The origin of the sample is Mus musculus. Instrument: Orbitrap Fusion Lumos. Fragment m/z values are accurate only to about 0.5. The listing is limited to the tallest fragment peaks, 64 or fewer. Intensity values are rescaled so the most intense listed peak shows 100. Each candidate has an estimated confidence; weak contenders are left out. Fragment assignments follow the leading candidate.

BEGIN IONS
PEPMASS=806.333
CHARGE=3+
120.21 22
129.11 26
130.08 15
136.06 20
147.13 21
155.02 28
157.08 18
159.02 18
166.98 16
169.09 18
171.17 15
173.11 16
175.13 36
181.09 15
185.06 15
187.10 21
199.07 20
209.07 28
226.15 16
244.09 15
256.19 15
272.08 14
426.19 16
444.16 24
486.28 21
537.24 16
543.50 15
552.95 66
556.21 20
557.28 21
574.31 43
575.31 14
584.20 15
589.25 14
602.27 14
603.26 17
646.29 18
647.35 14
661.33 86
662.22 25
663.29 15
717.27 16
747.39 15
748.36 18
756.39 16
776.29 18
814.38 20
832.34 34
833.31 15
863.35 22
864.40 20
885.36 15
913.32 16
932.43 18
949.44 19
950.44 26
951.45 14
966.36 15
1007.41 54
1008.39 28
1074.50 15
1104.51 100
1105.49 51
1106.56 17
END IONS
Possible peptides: unknown